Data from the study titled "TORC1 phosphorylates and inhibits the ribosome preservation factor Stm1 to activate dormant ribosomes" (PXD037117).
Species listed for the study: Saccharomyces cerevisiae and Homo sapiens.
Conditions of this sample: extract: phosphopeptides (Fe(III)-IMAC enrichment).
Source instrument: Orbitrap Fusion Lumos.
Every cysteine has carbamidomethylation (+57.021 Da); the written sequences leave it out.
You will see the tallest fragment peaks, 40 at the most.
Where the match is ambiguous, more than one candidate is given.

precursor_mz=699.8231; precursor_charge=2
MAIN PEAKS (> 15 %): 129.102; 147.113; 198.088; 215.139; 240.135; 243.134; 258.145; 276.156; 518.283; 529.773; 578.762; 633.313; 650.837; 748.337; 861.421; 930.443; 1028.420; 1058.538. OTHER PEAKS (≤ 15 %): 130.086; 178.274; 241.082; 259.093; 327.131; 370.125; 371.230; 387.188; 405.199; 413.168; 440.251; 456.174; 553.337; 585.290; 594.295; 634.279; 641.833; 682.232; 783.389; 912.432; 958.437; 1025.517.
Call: no confident match
Measured neutral mass: 1397.632 Da